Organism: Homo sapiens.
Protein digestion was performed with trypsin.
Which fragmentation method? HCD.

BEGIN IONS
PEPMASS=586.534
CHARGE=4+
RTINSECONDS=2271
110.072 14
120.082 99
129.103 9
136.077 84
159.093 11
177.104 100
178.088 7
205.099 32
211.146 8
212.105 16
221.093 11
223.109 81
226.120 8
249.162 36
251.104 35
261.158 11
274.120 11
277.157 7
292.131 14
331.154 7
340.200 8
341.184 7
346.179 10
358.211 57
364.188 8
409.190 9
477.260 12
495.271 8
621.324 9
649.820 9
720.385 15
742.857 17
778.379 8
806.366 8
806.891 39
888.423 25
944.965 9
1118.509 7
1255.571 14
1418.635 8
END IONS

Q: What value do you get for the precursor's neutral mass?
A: 2342.107 Da. Working: subtract the proton mass 1.00728 from the m/z, then multiply by 4.

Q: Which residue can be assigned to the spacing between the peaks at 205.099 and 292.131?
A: The peaks are 87.032 apart, matching serine (S) with residue mass 87.032.

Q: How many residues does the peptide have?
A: Residue count: 20.

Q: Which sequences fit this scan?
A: GFSYLYGAWGRDYSPQHPNK
Certainty: very strong

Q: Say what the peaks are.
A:
immonium H: 110.072
immonium F: 120.082
y1-H2O: 129.103
immonium Y: 136.077
immonium W: 159.093
a2: 177.104
b2: 205.099
int PN: 212.105
int YG: 221.093
int SY-CO: 223.109
int PQ: 226.120
int YL-CO: 249.162
int SY: 251.104
y2: 261.158
b3-H2O: 274.120
int YL: 277.157
b3: 292.131
y3-H2O: 340.200
y3-NH3: 341.184
int SYL-H2O: 346.179
y3: 358.211
int SYL: 364.188
y4-H2O: 477.260
y4: 495.271
y11++: 649.820
y6: 720.385
y12++: 742.857
y13++: 778.379
y14++: 806.891
y15++: 888.423
y16++: 944.965

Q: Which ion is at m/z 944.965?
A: The peak at m/z 944.965 is the ion y16++, which here means the last 16 residues (LYGAWGRDYSPQHPNK), charge 2+.

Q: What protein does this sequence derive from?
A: Olfactomedin-4 (OLFM4, Q6UX06), residues 266 to 285.

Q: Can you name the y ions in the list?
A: y2, y3, y4, y6, y11, y12, y13, y14, y15 and y16.